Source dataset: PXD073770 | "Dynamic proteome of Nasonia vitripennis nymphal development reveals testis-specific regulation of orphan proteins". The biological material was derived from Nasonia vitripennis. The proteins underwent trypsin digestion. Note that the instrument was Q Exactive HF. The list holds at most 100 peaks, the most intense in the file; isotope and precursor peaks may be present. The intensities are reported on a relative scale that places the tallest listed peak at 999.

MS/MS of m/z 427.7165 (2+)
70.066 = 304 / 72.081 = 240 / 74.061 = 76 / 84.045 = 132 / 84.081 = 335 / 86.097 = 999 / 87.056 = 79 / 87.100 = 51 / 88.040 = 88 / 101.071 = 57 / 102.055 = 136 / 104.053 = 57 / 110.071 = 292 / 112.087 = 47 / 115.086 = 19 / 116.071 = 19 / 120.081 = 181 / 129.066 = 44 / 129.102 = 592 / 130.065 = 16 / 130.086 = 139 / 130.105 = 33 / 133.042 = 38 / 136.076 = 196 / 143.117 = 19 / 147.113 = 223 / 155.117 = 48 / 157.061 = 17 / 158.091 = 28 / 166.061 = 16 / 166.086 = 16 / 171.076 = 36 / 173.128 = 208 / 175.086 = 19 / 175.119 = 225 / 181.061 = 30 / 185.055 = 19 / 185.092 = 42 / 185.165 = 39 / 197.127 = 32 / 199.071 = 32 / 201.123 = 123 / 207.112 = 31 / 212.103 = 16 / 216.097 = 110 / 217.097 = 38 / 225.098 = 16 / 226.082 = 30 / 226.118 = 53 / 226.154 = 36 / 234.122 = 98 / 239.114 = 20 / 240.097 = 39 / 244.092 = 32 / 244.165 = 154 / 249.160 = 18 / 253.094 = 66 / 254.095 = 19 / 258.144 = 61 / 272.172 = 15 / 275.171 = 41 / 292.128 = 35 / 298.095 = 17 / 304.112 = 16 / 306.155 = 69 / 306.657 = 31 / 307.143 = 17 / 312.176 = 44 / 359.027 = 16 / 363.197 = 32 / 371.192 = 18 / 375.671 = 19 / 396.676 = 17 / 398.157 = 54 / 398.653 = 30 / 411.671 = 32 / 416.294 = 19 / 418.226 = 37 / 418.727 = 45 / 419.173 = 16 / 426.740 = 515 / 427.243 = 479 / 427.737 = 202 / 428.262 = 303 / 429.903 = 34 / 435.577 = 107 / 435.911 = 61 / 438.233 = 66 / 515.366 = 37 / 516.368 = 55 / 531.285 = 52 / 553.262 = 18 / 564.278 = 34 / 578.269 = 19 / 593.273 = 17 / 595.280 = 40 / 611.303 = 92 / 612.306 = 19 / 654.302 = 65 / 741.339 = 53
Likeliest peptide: LSTDYQK
Estimated confidence: secure
Molecular formula: C37H59N9O14 | Monoisotopic mass: 853.4181 Da | Error: +0.4 ppm | Intensity explained: 39% | Precursor neutral mass: 853.418 Da | Stretches of unproven order: none
Peak labels:
imm. L/I 86.10
y1-H2O 129.10
imm. K-NH3 84.08
y1 147.11
a2 173.13
imm. Y 136.08
y1-NH3 130.09
imm. Q-NH3 84.05
b2 201.12
imm. D 88.04
imm. T 74.06
y3 438.23
y5 654.30
y2-NH3 258.14
imm. Q 101.07
y6 741.34
imm. L/I M+1 87.10
y2 275.17
y1-H2O M+1 130.11
y4 553.26
STD internal 304.11